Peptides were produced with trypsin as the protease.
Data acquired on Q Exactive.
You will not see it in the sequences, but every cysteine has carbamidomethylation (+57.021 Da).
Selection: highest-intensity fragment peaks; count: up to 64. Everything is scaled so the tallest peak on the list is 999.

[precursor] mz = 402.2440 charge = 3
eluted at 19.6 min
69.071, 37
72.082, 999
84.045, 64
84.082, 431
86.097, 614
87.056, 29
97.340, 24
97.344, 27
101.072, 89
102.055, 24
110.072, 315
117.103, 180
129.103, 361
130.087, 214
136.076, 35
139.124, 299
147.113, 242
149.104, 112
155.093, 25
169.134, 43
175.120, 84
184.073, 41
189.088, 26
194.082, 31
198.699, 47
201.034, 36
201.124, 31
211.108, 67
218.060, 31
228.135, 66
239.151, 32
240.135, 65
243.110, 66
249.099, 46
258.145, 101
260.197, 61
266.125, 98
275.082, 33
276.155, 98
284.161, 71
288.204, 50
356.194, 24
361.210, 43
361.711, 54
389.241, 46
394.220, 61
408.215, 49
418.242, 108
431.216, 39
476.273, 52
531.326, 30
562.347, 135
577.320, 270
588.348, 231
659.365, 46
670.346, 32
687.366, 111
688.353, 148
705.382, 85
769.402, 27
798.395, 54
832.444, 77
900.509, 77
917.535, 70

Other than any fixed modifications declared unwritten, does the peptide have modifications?
No, none.

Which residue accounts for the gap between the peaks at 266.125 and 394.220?
The distance between the peaks is 128.095, which fits the residue mass of lysine (K), 128.095.

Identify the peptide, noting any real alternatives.
HQKPVNQIIK 0.99

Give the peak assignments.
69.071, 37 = unknown
72.082, 999 = immonium V
84.045, 64 = immonium Q-NH3
84.082, 431 = immonium K-NH3
86.097, 614 = immonium L/I
87.056, 29 = immonium N
97.340, 24 = unknown
97.344, 27 = unknown
101.072, 89 = immonium Q
102.055, 24 = unknown
110.072, 315 = immonium H
117.103, 180 = unknown
129.103, 361 = y1-H2O+
130.087, 214 = y1-NH3+
136.076, 35 = unknown
139.124, 299 = unknown
147.113, 242 = y1+
149.104, 112 = unknown
155.093, 25 = unknown
169.134, 43 = unknown
175.120, 84 = unknown
184.073, 41 = unknown
189.088, 26 = unknown
194.082, 31 = unknown
198.699, 47 = unknown
201.034, 36 = unknown
201.124, 31 = unknown
211.108, 67 = unknown
218.060, 31 = unknown
228.135, 66 = unknown
239.151, 32 = unknown
240.135, 65 = unknown
243.110, 66 = NQ internal
249.099, 46 = b2-NH3+
258.145, 101 = unknown
260.197, 61 = y2+
266.125, 98 = b2+
275.082, 33 = unknown
276.155, 98 = unknown
284.161, 71 = unknown
288.204, 50 = unknown
356.194, 24 = NQI internal
361.210, 43 = unknown
361.711, 54 = unknown
389.241, 46 = unknown
394.220, 61 = b3+
408.215, 49 = b7-NH3++
418.242, 108 = unknown
431.216, 39 = unknown
476.273, 52 = unknown
531.326, 30 = unknown
562.347, 135 = unknown
577.320, 270 = unknown
588.348, 231 = unknown
659.365, 46 = unknown
670.346, 32 = unknown
687.366, 111 = unknown
688.353, 148 = unknown
705.382, 85 = unknown
769.402, 27 = unknown
798.395, 54 = unknown
832.444, 77 = b7+
900.509, 77 = unknown
917.535, 70 = unknown
Likely also present: VQTSLEK, 2+, precursor 402.73. Ions: b2+ (228.135); y2+ (276.155); y3+ (389.241); y4+ (476.273); y5+ (577.320); y6+ (705.382)